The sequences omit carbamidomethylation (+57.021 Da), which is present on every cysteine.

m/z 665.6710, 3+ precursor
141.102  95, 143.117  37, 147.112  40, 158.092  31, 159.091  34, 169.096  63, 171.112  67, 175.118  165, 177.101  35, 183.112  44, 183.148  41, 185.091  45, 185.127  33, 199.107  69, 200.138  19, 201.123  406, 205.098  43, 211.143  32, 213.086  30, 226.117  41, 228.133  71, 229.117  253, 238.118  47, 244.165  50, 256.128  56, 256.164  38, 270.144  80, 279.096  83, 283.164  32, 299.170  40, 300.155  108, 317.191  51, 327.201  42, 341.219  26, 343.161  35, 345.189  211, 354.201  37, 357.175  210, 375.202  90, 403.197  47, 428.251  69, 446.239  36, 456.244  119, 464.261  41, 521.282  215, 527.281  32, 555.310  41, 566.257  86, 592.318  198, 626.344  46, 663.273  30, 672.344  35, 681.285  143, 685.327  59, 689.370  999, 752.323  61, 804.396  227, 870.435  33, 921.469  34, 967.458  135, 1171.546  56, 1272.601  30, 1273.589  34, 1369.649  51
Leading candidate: no peptide assigned
Neutral mass: 1993.991 Da

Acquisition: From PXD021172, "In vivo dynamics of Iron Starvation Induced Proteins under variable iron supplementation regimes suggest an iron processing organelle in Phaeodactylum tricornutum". The sample derives from Phaeodactylum tricornutum. Proteolysis was carried out with trypsin. MS instrument: Q Exactive Plus.